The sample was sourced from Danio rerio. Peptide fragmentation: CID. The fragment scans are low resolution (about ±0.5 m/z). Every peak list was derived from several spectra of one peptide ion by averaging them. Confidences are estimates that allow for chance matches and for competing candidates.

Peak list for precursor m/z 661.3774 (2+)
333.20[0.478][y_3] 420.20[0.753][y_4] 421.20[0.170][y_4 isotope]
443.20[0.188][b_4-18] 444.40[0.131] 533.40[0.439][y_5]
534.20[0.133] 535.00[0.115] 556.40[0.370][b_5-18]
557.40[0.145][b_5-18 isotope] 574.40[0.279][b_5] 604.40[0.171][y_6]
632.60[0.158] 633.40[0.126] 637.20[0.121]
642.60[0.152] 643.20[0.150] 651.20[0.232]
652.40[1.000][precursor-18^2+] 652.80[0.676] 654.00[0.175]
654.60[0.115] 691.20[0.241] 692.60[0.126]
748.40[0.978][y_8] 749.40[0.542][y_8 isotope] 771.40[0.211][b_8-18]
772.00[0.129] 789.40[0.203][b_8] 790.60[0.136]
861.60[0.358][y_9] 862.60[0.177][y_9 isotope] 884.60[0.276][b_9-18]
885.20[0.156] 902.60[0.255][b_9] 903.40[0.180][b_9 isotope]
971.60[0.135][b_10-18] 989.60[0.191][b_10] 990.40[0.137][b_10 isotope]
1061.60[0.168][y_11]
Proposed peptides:
#1 FITVLGSALSASR, 0.99
Mods: none | Chemical formula: C59H100N16O18 | Intensity explained: 72%